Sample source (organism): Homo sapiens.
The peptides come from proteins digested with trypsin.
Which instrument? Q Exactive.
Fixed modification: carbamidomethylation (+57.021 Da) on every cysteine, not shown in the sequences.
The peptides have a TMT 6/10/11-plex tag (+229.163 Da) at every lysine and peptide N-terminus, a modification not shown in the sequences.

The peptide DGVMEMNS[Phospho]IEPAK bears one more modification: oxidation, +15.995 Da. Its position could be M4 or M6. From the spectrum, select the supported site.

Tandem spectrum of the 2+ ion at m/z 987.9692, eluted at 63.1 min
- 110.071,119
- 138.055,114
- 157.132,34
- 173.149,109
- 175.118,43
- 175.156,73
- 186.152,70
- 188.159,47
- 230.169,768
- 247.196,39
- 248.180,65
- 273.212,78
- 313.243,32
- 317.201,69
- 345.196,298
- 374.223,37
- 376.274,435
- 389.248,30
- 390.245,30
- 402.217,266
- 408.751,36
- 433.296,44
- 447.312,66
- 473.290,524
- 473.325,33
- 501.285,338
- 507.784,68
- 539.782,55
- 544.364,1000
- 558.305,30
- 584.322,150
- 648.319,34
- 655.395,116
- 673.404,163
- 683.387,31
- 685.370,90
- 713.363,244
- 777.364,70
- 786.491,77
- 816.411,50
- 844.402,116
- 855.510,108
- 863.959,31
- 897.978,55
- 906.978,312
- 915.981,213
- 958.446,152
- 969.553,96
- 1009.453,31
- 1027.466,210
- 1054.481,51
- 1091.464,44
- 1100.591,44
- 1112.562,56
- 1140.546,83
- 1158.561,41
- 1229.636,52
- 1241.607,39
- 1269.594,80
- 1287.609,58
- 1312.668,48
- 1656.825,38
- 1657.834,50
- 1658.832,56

M4 is the modified position, so the peptide reads DGVM[Oxidation]EMNS[Phospho]IEPAK. Compatible with b4 at 648.319 and b5 at 777.364: M4. Not compatible: M6.

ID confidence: 99%
Ion assignments: y1 (376.274) | y2 (447.312) | y3 (544.364) | y4 (673.404) | y5 (786.491) | b1 (345.196) | b2 (402.217) | b3 (501.285) | b4 (648.319) | b5 (777.364) | y4-18 (655.395) | y6-98 (855.510) | y7-98 (969.553) | y8-98 (1100.591) | y9-98 (1229.636) | b4-64 (584.322) | b5-64 (713.363) | b6-64 (844.402) | b7-64 (958.446) | b8-98 (1091.464) | a1 (317.201) | a2 (374.223) | a3 (473.290) | whole tag (230.169)